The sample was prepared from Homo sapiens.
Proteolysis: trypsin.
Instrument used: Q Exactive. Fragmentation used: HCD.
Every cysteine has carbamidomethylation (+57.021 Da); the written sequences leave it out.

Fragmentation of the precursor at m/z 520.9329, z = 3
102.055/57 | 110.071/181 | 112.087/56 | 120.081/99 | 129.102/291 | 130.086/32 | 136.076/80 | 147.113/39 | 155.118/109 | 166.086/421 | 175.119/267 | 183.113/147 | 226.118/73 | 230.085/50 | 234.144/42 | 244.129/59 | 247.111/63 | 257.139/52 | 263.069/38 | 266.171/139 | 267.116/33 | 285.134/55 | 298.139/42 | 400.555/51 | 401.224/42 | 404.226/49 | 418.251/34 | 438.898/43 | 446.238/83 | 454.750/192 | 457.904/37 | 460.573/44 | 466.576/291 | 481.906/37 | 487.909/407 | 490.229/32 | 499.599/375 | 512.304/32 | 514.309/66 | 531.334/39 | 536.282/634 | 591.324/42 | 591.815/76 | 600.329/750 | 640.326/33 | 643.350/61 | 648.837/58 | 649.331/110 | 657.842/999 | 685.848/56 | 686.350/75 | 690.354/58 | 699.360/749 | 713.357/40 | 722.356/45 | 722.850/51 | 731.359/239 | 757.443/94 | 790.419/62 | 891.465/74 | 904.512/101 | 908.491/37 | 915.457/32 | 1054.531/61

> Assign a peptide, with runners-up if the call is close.
VM(+15.99)DKYTFELSRR
How sure: 99%

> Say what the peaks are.
immonium E 102.055 | immonium R-NH3 112.087 | immonium F 120.081 | immonium Y 136.076 | y1 175.119 | b2-CH4SO 183.113 | DK internal 244.129 | b2 247.111 | M(+15.99)D internal 263.069 | y4(2+) 266.171 | b3-CH4SO 298.139 | y9(3+) 400.555 | y3-NH3 401.224 | y6(2+) 404.226 | y3 418.251 | y10(3+) 438.898 | y7-NH3(2+) 446.238 | y7(2+) 454.750 | y11(3+) 487.909 | b4 490.229 | prec-CH4SO(3+) 499.599 | y4-NH3 514.309 | y4 531.334 | y8(2+) 536.282 | y9-H2O(2+) 591.324 | y9-NH3(2+) 591.815 | y9(2+) 600.329 | y5-NH3 643.350 | y10-H2O(2+) 648.837 | y10-NH3(2+) 649.331 | y10(2+) 657.842 | y11-CH4SO(2+) 699.360 | y11-H2O(2+) 722.356 | y11-NH3(2+) 722.850 | y11(2+) 731.359 | y6-NH3 790.419 | y7-NH3 891.465 | y7 908.491 | y8-NH3 1054.531